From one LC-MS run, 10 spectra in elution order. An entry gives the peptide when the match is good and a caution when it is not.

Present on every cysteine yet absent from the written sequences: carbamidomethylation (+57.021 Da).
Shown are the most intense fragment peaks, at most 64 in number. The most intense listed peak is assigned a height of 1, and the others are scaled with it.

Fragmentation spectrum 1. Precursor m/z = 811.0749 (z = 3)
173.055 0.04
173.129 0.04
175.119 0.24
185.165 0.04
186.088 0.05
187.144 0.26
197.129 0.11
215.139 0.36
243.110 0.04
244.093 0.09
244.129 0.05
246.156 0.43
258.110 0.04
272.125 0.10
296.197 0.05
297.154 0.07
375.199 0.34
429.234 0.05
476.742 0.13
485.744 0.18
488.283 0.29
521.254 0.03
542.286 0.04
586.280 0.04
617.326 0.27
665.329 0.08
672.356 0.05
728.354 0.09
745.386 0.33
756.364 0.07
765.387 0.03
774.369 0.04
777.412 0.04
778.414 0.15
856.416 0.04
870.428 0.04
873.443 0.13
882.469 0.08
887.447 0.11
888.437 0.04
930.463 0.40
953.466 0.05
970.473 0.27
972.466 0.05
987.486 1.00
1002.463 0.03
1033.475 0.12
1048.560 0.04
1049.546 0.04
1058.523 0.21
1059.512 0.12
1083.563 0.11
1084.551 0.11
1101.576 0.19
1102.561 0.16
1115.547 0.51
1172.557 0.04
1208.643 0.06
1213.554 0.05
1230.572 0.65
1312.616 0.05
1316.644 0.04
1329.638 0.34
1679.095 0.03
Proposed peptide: none found
Part of the spectrum fits: ITVDKDNTTIVDGAGGQQEIEAR, 3+, precursor 810.74. Ions: 175.119 y1 | 215.139 b2 | 246.156 y2 | 375.199 y3 | 429.234 b4 | 488.283 y4 | 617.326 y5 | 672.356 b6 | 745.386 y6 | 873.443 y7 | 887.447 b8 | 930.463 y8 | 987.486 y9 | 1058.523 y10 | 1101.576 b10 | 1115.547 y11 | 1230.572 y12 | 1329.638 y13

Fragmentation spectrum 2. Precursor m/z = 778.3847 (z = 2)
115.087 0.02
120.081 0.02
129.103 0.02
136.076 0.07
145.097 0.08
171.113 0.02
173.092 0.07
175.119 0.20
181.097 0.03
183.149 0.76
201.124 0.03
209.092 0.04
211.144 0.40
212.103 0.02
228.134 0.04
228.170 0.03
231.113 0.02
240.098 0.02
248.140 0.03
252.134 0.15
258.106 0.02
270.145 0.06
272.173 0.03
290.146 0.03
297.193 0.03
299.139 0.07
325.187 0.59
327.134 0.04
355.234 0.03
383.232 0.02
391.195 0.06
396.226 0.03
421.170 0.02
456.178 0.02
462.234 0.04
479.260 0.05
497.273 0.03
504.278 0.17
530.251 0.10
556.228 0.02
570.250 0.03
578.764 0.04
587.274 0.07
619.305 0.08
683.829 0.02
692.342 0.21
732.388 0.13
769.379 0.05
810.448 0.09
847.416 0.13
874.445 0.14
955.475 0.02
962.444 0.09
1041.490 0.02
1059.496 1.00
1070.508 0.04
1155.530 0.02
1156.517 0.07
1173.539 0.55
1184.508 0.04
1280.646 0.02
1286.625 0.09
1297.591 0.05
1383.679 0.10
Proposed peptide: unknown

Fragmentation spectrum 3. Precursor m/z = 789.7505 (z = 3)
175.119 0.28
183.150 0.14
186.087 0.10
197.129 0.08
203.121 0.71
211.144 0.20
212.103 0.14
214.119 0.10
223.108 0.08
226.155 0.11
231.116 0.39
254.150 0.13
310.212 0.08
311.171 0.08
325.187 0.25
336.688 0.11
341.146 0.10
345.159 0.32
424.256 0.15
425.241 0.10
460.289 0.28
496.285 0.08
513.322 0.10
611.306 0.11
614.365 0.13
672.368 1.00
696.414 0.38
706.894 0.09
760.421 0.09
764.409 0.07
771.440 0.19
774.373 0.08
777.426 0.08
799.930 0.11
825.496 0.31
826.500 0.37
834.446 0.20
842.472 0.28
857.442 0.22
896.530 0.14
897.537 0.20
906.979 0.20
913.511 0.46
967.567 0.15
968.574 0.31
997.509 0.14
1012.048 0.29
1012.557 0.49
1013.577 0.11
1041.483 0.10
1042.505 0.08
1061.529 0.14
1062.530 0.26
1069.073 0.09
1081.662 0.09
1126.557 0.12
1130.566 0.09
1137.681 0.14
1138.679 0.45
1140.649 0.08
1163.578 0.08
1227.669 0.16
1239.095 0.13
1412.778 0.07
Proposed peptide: unassigned
Part of the spectrum fits: DAPGVGLAAPQVGVGLR, 2+, precursor 788.94. Ions: 175.119 y1 | 341.146 b4 | 825.496 y8 | 896.530 y9 | 967.567 y10 | 1137.681 y12

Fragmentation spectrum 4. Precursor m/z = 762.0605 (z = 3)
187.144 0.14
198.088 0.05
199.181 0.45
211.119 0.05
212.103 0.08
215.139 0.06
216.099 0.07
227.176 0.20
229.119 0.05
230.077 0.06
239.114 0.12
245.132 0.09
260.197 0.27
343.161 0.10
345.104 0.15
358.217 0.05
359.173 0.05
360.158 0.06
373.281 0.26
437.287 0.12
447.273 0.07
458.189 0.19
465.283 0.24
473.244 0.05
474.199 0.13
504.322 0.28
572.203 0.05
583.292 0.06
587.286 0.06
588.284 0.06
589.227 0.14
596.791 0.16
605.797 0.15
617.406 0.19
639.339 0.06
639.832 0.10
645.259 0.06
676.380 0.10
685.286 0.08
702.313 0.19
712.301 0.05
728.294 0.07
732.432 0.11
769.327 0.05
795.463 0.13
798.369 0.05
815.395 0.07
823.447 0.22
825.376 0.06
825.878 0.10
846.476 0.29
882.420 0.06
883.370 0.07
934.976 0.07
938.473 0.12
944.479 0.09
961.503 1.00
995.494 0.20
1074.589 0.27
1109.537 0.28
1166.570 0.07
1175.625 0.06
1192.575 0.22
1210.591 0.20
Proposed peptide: none found

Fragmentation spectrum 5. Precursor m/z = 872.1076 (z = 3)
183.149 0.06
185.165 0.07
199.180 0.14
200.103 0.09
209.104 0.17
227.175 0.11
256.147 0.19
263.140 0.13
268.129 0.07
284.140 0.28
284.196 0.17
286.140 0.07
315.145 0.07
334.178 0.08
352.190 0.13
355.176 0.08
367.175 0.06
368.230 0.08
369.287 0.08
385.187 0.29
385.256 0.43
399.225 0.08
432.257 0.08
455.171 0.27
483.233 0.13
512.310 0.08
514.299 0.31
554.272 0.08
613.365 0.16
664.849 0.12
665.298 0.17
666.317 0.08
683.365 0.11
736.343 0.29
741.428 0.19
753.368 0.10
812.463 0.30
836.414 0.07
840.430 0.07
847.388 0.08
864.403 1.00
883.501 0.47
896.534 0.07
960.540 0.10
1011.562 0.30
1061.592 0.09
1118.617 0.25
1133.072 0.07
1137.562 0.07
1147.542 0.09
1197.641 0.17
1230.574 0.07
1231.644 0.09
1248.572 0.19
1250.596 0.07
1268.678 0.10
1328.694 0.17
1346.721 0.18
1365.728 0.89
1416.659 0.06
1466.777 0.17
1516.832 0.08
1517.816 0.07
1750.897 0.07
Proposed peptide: no confident match

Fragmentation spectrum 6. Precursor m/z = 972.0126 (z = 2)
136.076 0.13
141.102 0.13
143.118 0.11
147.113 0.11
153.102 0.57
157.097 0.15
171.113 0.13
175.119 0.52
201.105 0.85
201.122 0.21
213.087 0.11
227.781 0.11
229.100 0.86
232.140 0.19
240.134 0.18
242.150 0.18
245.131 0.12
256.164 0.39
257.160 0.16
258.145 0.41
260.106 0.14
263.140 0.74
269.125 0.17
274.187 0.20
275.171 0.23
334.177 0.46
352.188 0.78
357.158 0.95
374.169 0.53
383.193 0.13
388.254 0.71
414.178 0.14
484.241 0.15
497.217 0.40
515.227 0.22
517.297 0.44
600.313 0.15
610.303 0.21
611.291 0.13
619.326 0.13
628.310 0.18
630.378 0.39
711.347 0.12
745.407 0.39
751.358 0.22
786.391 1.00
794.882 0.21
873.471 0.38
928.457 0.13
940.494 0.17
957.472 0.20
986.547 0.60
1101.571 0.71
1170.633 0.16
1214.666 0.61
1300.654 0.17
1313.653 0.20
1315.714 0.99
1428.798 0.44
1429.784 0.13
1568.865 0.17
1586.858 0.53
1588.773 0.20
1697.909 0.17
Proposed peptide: unassigned

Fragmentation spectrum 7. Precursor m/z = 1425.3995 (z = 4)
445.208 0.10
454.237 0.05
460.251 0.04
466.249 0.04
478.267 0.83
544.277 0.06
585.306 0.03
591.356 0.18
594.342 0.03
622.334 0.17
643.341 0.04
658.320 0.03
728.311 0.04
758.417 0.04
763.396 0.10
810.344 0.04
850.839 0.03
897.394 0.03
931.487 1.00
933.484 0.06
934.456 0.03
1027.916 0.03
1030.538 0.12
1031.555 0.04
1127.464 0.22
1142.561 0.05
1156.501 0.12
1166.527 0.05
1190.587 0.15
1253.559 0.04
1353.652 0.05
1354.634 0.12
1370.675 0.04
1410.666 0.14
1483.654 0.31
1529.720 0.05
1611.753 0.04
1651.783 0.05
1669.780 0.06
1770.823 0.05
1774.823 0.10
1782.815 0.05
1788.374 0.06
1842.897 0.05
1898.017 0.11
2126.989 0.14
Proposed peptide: not identified

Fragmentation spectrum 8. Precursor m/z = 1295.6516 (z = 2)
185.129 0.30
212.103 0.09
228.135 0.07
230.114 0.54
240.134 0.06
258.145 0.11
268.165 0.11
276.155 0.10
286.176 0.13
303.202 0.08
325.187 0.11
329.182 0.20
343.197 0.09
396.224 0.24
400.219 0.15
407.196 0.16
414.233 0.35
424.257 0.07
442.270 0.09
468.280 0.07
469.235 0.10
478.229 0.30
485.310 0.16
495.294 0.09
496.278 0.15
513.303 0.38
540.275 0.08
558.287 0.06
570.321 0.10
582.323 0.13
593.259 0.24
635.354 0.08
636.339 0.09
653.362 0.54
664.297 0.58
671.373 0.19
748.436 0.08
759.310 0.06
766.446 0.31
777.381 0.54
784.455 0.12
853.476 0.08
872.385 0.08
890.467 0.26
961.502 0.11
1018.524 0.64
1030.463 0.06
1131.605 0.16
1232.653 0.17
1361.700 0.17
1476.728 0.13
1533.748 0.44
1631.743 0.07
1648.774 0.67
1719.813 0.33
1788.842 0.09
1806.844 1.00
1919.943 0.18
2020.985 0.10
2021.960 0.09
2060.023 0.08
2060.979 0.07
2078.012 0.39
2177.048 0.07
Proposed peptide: none found

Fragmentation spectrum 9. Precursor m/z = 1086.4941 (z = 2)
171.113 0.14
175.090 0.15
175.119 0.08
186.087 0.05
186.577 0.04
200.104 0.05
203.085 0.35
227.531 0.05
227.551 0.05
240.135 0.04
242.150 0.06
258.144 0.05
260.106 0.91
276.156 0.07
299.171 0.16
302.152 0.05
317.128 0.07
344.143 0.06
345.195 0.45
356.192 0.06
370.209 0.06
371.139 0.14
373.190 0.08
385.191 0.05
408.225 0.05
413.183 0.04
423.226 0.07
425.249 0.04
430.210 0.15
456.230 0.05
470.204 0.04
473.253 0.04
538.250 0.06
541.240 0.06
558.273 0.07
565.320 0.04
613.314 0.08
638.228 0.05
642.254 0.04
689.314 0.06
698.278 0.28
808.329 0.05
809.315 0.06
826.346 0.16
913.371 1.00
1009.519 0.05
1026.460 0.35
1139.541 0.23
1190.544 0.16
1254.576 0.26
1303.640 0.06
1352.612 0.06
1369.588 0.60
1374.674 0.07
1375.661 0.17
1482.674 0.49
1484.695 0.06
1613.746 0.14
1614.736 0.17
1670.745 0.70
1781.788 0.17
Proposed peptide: not identified

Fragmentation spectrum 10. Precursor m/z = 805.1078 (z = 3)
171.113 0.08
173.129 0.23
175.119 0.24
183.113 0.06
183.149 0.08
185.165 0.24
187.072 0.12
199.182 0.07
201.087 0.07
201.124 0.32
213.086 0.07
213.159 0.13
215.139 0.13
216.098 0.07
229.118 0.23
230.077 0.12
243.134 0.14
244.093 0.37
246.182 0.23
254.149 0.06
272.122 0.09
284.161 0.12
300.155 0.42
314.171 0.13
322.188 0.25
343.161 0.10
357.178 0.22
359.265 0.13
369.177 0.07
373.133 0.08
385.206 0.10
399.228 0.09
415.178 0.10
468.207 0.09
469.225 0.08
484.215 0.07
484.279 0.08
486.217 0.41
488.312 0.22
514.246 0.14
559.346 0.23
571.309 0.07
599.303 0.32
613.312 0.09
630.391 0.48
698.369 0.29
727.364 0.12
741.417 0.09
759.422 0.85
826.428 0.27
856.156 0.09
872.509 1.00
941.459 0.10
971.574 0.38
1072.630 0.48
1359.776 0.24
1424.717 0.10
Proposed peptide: unidentified

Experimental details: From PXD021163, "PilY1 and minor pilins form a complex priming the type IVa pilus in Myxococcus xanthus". This sample is of Myxococcus xanthus DK 1622 origin. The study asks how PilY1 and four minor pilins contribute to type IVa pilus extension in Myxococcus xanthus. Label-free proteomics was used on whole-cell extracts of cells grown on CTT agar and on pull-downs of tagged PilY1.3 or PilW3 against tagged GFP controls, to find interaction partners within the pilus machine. Cells lysed in 2% SLS at 95 °C, reduced (TCEP), alkylated (iodoacetamide), acetone precipitated, trypsin digested, C18 desalted; nanoLC C18 120 min gradient on Q Exactive Plus, data-dependent MS/MS, label-free quantification (iBAQ). Conditions of this sample: strain: DK1622 derivative. The protease used was trypsin.